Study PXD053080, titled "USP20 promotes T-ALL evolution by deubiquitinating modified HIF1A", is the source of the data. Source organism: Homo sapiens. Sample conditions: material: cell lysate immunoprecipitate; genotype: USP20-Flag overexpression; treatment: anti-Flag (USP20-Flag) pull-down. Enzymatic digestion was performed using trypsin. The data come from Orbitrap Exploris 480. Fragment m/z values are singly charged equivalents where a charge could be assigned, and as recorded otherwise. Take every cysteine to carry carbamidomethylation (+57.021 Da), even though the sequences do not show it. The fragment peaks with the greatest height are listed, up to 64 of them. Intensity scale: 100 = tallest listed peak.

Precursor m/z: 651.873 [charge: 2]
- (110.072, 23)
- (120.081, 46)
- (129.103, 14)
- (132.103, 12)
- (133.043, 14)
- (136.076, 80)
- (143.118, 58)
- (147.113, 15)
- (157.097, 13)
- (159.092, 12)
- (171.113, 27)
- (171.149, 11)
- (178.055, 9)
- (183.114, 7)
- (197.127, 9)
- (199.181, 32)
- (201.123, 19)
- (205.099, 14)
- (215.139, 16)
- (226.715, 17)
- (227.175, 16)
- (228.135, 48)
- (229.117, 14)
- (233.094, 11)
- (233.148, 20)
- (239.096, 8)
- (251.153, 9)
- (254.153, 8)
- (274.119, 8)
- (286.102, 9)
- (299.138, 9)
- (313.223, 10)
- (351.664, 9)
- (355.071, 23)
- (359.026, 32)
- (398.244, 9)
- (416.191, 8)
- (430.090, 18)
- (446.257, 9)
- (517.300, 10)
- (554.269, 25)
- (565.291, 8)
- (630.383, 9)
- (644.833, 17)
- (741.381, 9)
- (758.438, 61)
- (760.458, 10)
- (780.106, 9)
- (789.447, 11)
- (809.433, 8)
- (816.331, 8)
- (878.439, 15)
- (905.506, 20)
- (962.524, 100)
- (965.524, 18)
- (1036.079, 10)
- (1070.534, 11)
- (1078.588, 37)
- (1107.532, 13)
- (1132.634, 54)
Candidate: AVGLGFGALAEVAK (very high, 99%)
PTMs: none; Molecular formula: C60H99N15O17; Share of listed intensity explained: 45%; Backbone bonds with an ion: 9 of 13; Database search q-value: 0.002; Source protein: Atypical kinase COQ8A, mitochondrial (COQ8A, Q8NI60); Species: Homo sapiens
Annotation: 120.081: imm(F); 129.103: y(1)-H2O; 143.118: a(2); 147.113: y(1); 157.097: internal VG; 171.113: b(2); 201.123: y(2)-NH3; 205.099: internal GF; 228.135: b(3); 229.117: internal EV; 398.244: b(5); 446.257: y(4); 517.300: y(5); 630.383: y(6); 758.438: y(8); 905.506: y(9); 962.524: y(10); 1132.634: y(12)